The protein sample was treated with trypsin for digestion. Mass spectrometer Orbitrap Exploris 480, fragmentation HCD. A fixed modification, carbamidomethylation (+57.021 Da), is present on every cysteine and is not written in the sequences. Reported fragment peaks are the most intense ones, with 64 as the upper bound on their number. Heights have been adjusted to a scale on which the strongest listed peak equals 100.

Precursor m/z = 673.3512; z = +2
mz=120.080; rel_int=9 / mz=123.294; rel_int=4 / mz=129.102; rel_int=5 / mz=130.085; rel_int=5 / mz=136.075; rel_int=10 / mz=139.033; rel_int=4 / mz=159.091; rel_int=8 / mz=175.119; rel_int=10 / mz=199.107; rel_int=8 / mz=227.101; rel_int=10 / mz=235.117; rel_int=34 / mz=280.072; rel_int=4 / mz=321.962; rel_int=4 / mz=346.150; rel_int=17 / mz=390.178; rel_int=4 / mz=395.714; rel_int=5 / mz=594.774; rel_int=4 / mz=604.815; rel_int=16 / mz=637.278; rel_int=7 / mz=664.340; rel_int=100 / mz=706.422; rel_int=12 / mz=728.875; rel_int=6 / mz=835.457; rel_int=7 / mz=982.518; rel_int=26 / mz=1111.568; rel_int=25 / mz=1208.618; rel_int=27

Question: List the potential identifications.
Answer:
* HPEFEVVFVSR | almost certain

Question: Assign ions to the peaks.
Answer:
y1	175.119
y6	706.422
y7	835.457
y8	982.518
y9	1111.568
y10	1208.618
y10^2	604.815
b2	235.117
b3-18	346.150
p-18^2	664.340
int. PE-28	199.107
int. PE	227.101
imm(F)	120.080

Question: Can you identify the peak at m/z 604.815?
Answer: The ion observed at m/z 604.815 is y10^2. It represents the last 10 residues (PEFEVVFVSR), charge 2+.